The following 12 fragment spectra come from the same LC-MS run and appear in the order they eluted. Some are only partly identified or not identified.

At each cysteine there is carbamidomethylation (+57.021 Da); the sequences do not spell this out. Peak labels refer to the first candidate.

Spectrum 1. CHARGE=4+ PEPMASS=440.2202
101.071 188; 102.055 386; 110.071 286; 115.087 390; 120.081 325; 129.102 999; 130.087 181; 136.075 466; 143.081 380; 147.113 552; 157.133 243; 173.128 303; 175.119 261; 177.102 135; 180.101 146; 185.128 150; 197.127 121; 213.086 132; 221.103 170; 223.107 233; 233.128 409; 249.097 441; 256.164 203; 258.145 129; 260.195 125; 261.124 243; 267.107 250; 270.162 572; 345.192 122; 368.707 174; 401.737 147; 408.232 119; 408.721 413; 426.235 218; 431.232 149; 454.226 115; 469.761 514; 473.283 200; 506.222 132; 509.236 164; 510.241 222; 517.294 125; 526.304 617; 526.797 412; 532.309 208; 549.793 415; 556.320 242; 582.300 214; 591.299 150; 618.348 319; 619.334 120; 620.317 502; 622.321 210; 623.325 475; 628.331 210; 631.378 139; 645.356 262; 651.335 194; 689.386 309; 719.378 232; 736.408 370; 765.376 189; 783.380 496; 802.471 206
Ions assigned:
147.113 → y1 +K
689.386 → y6
345.192 → y6²⁺
802.471 → y7 +L
401.737 → y7²⁺
591.299 → y10²⁺ +ESY
506.222 → b4
129.102 → y1-H2O
130.087 → y1-NH3
258.145 → y2-H2O
582.300 → y10-H2O²⁺
102.055 → Imm-E
136.075 → Imm-Y
Assignment: M(+15.99)KETAESYLGEKVEK (highly likely, 90%)
Mods: oxidation on M1; Matched intensity: 23%; Order not fixed by the main ion series: M1-T4, E6-Y8, G10-E14

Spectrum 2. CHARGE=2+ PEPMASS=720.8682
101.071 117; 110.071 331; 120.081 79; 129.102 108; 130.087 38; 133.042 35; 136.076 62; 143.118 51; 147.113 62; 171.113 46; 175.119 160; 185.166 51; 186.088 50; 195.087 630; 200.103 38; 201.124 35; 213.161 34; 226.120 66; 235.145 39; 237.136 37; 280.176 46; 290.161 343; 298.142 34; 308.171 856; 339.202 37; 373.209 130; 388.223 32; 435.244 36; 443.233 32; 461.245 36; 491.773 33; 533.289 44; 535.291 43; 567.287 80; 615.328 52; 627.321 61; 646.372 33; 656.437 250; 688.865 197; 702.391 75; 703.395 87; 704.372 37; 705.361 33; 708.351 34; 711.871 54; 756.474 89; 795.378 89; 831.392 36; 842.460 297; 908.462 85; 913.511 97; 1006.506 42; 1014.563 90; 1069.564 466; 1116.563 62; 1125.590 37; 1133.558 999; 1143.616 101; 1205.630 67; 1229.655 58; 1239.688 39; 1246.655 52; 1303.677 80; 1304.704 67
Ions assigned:
175.119 → y1 +R
435.244 → y3 +M(+15.99)L
708.351 → y6 +TGD
795.378 → y7 +S
908.462 → y8 +L
1133.558 → y10 +PQ
567.287 → y10²⁺
1246.655 → y11 +I
1303.677 → y12 +G
195.087 → b2 +HG
308.171 → b3 +I
533.289 → b5 +PQ
646.372 → b6 +L
1006.506 → b10
1116.563 → y10-NH3
535.291 → y10-CH4SO²⁺
615.328 → y11-NH3²⁺
290.161 → b3-H2O
280.176 → a3
711.871 → precursor-H2O²⁺
143.118 → int. GI-CO
171.113 → int. GI
201.124 → int. LS
226.120 → int. PQ
339.202 → int. IPQ
101.071 → Imm-Q
110.071 → Imm-H
Assignment: HGIPQLSTGDM(+15.99)LR (almost certain, 99%)
Mods: oxidation on M11; Matched intensity: 59%; Order not fixed by the main ion series: P4-Q5, T8-D10, M11-L12

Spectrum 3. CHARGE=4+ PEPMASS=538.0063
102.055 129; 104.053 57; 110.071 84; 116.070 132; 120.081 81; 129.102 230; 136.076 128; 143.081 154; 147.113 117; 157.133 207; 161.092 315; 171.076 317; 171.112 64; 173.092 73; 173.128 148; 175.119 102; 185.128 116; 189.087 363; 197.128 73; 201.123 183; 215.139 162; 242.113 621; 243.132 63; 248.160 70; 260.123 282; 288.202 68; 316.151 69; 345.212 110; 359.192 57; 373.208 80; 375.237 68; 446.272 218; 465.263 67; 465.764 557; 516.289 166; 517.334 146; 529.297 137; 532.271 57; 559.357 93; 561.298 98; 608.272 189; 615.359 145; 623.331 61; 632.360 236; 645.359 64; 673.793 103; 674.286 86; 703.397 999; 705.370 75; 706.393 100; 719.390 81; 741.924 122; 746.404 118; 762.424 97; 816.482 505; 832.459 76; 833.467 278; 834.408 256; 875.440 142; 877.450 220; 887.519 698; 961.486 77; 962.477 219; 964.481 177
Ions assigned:
147.113 → y1 +K
561.298 → y5
608.272 → b10²⁺
673.793 → b11²⁺ +M
129.102 → y1-H2O
102.055 → Imm-E
104.053 → Imm-M
110.071 → Imm-H
136.076 → Imm-Y
Assignment: TREGNDLYHEMIESNVNK (about even, 60%)
Another precursor seems to contribute: STAIADVGLTK/2 at m/z 538.31, with b2 189.087, y2 248.160, b3 260.123, b4 373.208, y5 517.334, y6 632.360, y7 703.397, y8 816.482, y9 887.519

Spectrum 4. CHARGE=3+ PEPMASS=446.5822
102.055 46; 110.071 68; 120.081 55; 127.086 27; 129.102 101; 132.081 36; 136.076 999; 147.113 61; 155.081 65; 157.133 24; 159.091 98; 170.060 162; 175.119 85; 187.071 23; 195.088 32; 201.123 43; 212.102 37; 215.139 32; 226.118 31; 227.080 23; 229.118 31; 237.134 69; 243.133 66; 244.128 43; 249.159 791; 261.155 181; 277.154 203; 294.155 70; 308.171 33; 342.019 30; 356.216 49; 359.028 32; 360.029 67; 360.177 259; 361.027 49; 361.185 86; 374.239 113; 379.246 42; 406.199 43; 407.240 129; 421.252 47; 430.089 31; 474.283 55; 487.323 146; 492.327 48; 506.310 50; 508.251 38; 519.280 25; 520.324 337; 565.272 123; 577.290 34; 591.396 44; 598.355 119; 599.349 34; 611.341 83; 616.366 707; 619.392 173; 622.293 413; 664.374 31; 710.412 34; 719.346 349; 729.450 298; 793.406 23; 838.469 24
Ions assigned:
175.119 → y1 +R
361.185 → y3 +GE
508.251 → y4 +F
565.272 → y5 +G
622.293 → y6 +G
719.346 → y7 +P
360.177 → y7²⁺
237.134 → b2 +VH
294.155 → b3 +G
407.240 → b4 +I
520.324 → b5 +L
619.392 → b6 +V
379.246 → a4
492.327 → a5
591.396 → a6
212.102 → int. PGG
308.171 → int. HGI
421.252 → int. HGIL
102.055 → Imm-E
110.071 → Imm-H
120.081 → Imm-F
Assignment: VHGILVPGGFGER (almost certain, 99%)
Mods: none; Matched intensity: 33%; Order not fixed by the main ion series: V1-H2, G11-E12
Another precursor seems to contribute: YLELLNK/2 at m/z 446.76, with y1 147.113, y2 261.155, b2 277.154, y3 374.239, b3 406.199, y4 487.323, b4 519.280, y5 616.366, y6 729.450

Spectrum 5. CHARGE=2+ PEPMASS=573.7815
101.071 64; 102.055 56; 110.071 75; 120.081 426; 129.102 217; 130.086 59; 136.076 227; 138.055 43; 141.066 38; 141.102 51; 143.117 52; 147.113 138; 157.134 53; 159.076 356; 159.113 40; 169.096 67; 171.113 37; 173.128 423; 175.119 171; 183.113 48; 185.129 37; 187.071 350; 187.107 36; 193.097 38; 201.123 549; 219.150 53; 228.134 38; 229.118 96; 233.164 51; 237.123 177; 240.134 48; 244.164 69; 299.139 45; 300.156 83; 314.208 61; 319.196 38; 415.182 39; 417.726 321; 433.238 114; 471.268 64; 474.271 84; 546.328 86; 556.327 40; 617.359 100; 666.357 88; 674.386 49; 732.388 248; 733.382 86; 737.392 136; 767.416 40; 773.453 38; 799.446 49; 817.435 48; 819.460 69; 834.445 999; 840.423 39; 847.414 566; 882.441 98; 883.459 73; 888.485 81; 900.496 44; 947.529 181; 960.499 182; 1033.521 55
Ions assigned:
147.113 → y1 +K
319.196 → y3 +AT
433.238 → y4 +N
546.328 → y5 +I
617.359 → y6 +A
732.388 → y7 +D
847.414 → y8 +D
960.499 → y9 +L
187.071 → b2 +DA
300.156 → b3 +L
415.182 → b4 +D
129.102 → y1-H2O
130.086 → y1-NH3
159.076 → a2
Assignment: DALDDAINATK (highly likely, 90%)
Mods: none; Matched intensity: 31%; Order not fixed by the main ion series: D1-A2, A9-T10

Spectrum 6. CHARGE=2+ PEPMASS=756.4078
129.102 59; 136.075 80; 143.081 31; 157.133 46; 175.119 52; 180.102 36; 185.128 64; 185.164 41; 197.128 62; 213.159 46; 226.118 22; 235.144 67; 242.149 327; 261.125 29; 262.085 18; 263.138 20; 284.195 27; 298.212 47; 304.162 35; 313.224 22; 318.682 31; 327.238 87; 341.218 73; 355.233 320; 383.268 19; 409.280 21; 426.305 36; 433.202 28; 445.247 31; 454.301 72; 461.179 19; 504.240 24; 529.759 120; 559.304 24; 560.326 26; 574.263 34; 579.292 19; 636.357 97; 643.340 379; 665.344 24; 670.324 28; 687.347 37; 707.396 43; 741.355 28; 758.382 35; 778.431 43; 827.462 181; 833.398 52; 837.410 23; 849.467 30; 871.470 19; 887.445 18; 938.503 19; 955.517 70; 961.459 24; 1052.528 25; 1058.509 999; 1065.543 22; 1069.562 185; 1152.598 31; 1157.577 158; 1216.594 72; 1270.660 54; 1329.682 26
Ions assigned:
175.119 → y1 +R
304.162 → y2 +E
504.240 → y4 +EA
833.398 → y7 +TLD
961.459 → y8 +Q
1058.509 → y9 +P
529.759 → y9²⁺
1157.577 → y10 +V
579.292 → y10²⁺
1270.660 → y11 +I
143.081 → b2 +AA
242.149 → b3 +V
355.233 → b4 +I
454.301 → b5 +V
327.238 → a4
426.305 → a5
185.164 → int. VI-CO
197.128 → int. VP
213.159 → int. VI
226.118 → int. PQ
284.195 → int. AVI
409.280 → int. VIVP
Assignment: AAVIVPQTLDEAER (almost certain, 99%)
Mods: none; Matched intensity: 54%; Order not fixed by the main ion series: T8-D10, E11-A12
Another precursor seems to contribute: AIIM(+15.99)NQALPIEER/2 at m/z 757.41, with b2 185.128, b3 298.212, y3 433.202, b4 445.247, y5 643.340, b6 687.347, b7 758.382, y7 827.462, b8 871.470, y8 955.517, y9 1069.562, y10 1216.594, y11 1329.682

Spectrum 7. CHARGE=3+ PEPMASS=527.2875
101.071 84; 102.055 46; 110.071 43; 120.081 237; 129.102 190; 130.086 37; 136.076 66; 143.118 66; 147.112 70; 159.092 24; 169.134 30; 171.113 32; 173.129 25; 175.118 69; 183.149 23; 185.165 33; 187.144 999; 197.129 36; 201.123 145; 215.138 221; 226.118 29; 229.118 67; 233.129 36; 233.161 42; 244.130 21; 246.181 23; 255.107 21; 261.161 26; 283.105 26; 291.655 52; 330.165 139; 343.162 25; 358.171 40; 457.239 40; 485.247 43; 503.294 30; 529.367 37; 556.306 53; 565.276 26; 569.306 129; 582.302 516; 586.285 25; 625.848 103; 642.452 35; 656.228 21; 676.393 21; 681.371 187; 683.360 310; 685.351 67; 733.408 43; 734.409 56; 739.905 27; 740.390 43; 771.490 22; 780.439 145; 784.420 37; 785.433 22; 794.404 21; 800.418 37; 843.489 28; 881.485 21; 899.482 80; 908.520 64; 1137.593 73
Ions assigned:
175.118 → y1 +R
485.247 → y3 +YF
582.302 → y4 +P
291.655 → y4²⁺
681.371 → y5 +V
780.439 → y6 +V
1137.593 → y10
569.306 → y10²⁺
625.848 → y11²⁺ +I
683.360 → y12²⁺ +D
739.905 → y13²⁺ +L
215.138 → b2 +TL
330.165 → b3 +D
800.418 → b8
899.482 → b9 +V
565.276 → y4-NH3
197.129 → b2-H2O
187.144 → a2
143.118 → int. IG-CO
171.113 → int. IG
201.123 → int. LD-CO
229.118 → int. LD
244.130 → int. DK
343.162 → int. DIGG
358.171 → int. GGDK
120.081 → Imm-F
136.076 → Imm-Y
Assignment: TLDIGGDKVVPYFR (almost certain, 99%)
Mods: none; Matched intensity: 72%; Order not fixed by the main ion series: G5-K8, Y12-F13

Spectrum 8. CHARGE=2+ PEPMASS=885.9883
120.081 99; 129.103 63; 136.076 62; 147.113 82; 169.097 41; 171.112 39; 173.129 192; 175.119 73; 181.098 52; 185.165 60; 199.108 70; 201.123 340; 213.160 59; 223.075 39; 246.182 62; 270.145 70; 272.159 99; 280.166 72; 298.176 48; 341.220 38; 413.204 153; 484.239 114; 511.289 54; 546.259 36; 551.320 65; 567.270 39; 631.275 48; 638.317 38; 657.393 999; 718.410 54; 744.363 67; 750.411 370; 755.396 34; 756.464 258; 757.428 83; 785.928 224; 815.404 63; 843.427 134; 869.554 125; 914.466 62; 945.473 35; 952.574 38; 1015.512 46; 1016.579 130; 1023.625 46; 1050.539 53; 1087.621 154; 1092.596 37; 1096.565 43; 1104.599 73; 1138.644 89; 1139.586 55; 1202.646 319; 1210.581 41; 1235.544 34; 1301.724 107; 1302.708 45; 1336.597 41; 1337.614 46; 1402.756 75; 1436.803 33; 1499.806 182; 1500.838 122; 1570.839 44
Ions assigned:
147.113 → y1 +K
246.182 → y2 +V
657.393 → y7
756.464 → y8 +V
869.554 → y9 +I
1016.579 → y10 +M(+15.99)
1087.621 → y11 +A
1202.646 → y12 +D
1301.724 → y13 +V
1402.756 → y14 +T
1499.806 → y15 +P
750.411 → y15²⁺
1570.839 → y16 +A
785.928 → y16²⁺
201.123 → b2 +TV
272.159 → b3 +A
755.396 → b8
1015.512 → b10 +M(+15.99)I
129.103 → y1-H2O
1023.625 → y11-CH4SO
1138.644 → y12-CH4SO
718.410 → y15-CH4SO²⁺
551.320 → b6-H2O
1096.565 → b11-H2O
173.129 → a2
169.097 → int. AP
171.112 → int. VA
181.098 → int. PT-H2O
185.165 → int. IV-CO
199.108 → int. PT
213.160 → int. IV
270.145 → int. APT
280.166 → int. PTV-H2O
298.176 → int. PTV
413.204 → int. PTVD
484.239 → int. PTVDA
511.289 → int. PGSGLV
631.275 → int. PTVDAM(+15.99)
Assignment: TVAPTVDAM(+15.99)IVPGSGLVK (almost certain, 99%)
Mods: oxidation on M9; Matched intensity: 77%; Order not fixed by the main ion series: T1-V2, P12-L16

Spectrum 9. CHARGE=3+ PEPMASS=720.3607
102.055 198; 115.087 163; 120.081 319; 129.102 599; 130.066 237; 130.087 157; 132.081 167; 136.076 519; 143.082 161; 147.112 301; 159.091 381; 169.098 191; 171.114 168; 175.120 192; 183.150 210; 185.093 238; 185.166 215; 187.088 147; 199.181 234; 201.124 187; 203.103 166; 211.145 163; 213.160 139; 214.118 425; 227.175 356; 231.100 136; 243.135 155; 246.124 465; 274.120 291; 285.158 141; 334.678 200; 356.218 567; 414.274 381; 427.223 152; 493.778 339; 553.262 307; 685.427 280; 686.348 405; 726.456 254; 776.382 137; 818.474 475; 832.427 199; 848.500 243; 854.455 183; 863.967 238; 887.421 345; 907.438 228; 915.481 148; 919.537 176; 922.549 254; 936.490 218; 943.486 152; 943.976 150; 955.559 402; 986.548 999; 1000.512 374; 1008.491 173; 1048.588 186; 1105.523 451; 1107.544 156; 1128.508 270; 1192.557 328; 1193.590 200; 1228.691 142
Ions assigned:
147.112 → y1 +K
776.382 → y7
1105.523 → y10 +PTM
553.262 → y10²⁺
1192.557 → y11 +S
211.145 → b2 +PI
686.348 → b6
854.455 → b8 +PA
129.102 → y1-H2O
130.087 → y1-NH3
183.150 → a2
102.055 → Imm-E
Assignment: PINITM(+15.99)PALSPTMEEGNLSK (highly likely, 90%)
Mods: oxidation on M6; Matched intensity: 20%; Order not fixed by the main ion series: P1-I2, N3-M6, P7-A8, P11-M13, E14-S19

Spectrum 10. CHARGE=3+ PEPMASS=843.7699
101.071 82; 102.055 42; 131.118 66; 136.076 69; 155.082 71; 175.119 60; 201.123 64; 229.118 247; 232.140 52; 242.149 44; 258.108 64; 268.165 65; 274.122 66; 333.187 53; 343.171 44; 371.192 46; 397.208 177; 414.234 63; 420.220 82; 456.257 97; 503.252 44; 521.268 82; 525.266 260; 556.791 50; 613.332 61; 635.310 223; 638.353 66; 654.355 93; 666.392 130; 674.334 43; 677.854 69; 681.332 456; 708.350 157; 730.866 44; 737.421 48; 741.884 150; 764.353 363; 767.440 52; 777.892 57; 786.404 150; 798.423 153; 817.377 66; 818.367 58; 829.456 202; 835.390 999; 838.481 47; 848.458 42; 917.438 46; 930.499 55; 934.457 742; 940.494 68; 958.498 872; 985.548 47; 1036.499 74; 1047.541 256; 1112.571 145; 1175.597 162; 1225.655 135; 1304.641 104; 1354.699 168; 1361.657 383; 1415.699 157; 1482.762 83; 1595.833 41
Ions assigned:
175.119 → y1 +R
232.140 → y2 +G
333.187 → y3 +T
420.220 → y4 +S
521.268 → y5 +T
635.310 → y6 +N
764.353 → y7 +E
835.390 → y8 +A
934.457 → y9 +V
1047.541 → y10 +L
1175.597 → y11 +Q
1304.641 → y12 +E
786.404 → y15²⁺ +PGL
343.171 → b3 +EGR
456.257 → b4 +I
666.392 → b6 +PI
829.456 → b7 +Y
958.498 → b8 +E
1112.571 → b10 +PG
556.791 → b10²⁺
1225.655 → b11 +L
613.332 → b11²⁺
1354.699 → b12 +E
677.854 → b12²⁺
1482.762 → b13 +Q
741.884 → b13²⁺
1595.833 → b14 +L
798.423 → b14²⁺
503.252 → y5-H2O
817.377 → y8-H2O
818.367 → y8-NH3
917.438 → y9-NH3
777.892 → y15-NH3²⁺
940.494 → b8-H2O
102.055 → a1
930.499 → a8
155.082 → int. PG
242.149 → int. QL
258.108 → int. EQ
268.165 → int. PGL
371.192 → int. LEQ
397.208 → int. EPGL
525.266 → int. PGLEQ
638.353 → int. PGLEQL
101.071 → Imm-Q
136.076 → Imm-Y
Assignment: EGRIPIYEPGLEQLVAENTSTGR (almost certain, 99%)
Mods: none; Matched intensity: 77%; Order not fixed by the main ion series: E1-R3, P5-I6, P9-G10

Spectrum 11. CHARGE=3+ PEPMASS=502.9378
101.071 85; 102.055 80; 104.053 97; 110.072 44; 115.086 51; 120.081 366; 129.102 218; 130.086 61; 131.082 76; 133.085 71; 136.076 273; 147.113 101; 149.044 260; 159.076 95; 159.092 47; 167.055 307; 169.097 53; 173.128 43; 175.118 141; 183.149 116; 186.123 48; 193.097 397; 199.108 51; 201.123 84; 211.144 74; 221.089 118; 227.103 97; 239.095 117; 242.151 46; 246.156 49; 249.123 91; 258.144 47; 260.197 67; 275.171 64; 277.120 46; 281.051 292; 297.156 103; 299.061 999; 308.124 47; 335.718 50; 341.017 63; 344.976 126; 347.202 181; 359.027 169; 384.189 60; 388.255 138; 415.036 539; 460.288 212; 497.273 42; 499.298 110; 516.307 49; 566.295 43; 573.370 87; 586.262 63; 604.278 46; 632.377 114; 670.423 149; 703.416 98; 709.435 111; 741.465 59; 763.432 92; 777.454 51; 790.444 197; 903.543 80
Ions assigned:
147.113 → y1 +K
275.171 → y2 +Q
388.255 → y3 +L
632.377 → y5 +MI
703.416 → y6 +A
790.444 → y7 +S
903.543 → y8 +I
516.307 → y9²⁺ +Q
221.089 → b2 +GY
308.124 → b3 +S
604.278 → b6 +PAQ
129.102 → y1-H2O
130.086 → y1-NH3
258.144 → y2-NH3
586.262 → b6-H2O
193.097 → a2
297.156 → int. PAQ
384.189 → int. SPAQ
497.273 → int. PAQIS
101.071 → Imm-Q
104.053 → Imm-M
136.076 → Imm-Y
Assignment: GYSPAQISAMILQK (almost certain, 99%)
Mods: none; Matched intensity: 30%; Order not fixed by the main ion series: G1-Y2, P4-A5, M10-I11

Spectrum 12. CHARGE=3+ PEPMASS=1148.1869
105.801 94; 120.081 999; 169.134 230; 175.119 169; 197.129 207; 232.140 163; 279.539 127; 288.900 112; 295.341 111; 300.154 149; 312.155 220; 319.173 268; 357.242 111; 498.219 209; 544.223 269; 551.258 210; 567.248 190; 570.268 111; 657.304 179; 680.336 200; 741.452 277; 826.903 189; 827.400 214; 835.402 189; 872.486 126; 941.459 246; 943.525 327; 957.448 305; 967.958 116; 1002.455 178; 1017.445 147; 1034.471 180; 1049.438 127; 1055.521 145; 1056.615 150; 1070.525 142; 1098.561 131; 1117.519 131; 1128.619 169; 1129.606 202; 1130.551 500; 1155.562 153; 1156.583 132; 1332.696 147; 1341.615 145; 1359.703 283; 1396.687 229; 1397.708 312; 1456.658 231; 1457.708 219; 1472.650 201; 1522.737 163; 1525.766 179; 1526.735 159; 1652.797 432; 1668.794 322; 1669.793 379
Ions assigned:
175.119 → y1 +R
232.140 → y2 +G
319.173 → y3 +S
551.258 → y5 +TM
827.400 → y7 +YL
941.459 → y8 +N
1155.562 → y10 +TI
1456.658 → y13 +DGE
1652.797 → y15 +PV
826.903 → y15²⁺
312.155 → int. PVD
498.219 → int. PVDGE
120.081 → Imm-F
Assignment: ATIGNM(+15.99)GPEYGATCGFFPVDGETINYLTMSGR (about even, 55%); or ATIGNMGPEYGATCGFFPVDGETINYLTM(+15.99)SGR (less likely, 35%)
Localization is not certain.

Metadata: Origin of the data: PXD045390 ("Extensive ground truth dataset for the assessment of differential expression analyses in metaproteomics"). Digest: trypsin. Spectra were recorded on Orbitrap Exploris 480 using HCD fragmentation.